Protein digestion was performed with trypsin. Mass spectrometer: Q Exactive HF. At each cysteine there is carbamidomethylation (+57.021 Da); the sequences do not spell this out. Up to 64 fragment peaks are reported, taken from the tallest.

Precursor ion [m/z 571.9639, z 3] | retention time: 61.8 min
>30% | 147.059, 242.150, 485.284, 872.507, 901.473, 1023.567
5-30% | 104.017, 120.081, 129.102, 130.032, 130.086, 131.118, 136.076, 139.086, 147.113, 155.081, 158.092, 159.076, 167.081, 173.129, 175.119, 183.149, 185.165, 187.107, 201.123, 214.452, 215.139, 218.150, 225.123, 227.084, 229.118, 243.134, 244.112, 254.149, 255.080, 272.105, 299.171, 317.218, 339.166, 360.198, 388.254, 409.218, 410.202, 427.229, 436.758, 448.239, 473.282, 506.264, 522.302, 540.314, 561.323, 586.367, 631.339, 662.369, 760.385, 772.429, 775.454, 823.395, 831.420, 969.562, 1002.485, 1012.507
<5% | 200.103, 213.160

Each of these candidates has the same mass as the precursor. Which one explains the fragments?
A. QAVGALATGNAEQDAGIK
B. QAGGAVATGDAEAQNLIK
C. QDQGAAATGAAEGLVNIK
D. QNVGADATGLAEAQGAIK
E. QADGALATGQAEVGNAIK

A, peptide QAVGALATGNAEQDAGIK. In terms of matched b and y ions, the counts are 11 for A, 2 for B, 1 for C, 2 for D and 2 for E.

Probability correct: 0.99
Fragment assignments:
y1-H2O: 129.102
y1-NH3: 130.086
y1: 147.113
b2: 200.103
b3: 299.171
y3: 317.218
b4-NH3: 339.166
y4: 388.254
b5-H2O: 409.218
b5-NH3: 410.202
b5: 427.229
b6-H2O: 522.302
b6: 540.314
y6: 631.339
y7: 760.385
y8: 831.420
y10: 1002.485